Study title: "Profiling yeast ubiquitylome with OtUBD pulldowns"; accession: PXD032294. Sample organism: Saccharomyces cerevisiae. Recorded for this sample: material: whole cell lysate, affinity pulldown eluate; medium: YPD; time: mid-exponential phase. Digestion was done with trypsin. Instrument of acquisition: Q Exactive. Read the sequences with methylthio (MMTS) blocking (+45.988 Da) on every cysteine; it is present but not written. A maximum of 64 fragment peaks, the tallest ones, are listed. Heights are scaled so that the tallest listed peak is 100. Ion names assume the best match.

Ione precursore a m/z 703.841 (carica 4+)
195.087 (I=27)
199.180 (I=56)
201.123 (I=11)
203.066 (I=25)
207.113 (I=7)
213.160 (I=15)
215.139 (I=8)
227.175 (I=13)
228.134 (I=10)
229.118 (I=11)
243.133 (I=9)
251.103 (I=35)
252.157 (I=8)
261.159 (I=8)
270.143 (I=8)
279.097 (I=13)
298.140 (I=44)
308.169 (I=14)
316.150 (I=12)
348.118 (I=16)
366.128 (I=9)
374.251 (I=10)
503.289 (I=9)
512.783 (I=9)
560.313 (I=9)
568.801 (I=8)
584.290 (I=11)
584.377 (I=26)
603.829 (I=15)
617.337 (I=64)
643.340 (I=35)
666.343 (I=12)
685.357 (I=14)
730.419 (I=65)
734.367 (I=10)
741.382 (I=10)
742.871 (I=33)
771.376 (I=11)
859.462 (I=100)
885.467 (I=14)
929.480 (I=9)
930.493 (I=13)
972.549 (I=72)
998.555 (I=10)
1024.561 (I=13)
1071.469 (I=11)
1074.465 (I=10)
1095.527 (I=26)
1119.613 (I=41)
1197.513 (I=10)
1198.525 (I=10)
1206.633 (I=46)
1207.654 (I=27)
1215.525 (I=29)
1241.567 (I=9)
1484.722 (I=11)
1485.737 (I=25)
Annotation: 374.251 (y3); 503.289 (y4); 617.337 (y5); 730.419 (y6); 859.462 (y7); 972.549 (y8); 1119.613 (y9); 560.313 (y9 2+); 1206.633 (y10); 603.829 (y10 2+); 685.357 (y11 2+); 1484.722 (y12); 742.871 (y12 2+); 1095.527 (y19 2+); 203.066 (b2); 316.150 (b3); 1071.469 (b10); 1215.525 (b12); 734.367 (y12-NH3 2+); 298.140 (b3-H2O); 1197.513 (b12-H2O); 195.087 (internal GH); 199.180 (internal LL-CO); 201.123 (internal SL); 215.139 (internal LE-CO); 227.175 (internal LL); 228.134 (internal LN); 229.118 (internal ID); 243.133 (internal LE); 251.103 (internal YS); 261.159 (internal FL); 279.097 (internal DY); 308.169 (internal LGH); 348.118 (internal DYS-H2O); 366.128 (internal DYS); 1198.525 (b12-H2O iso1)
Best candidate: DSLLGHFEGDSGIDYSFLELNEAKR - 0.99
PTMs: none | Theoretical neutral mass: 2811.3352 Da | Intensity explained: 76% | Backbone bonds with an ion: 15 of 24 | Protein: Midasin (MDN1, Q12019) | Neutral mass: 2811.335 Da | Order not fixed by the main ion series: D1-S2, L4-H6, F7-D10, S11-G12, A23-R25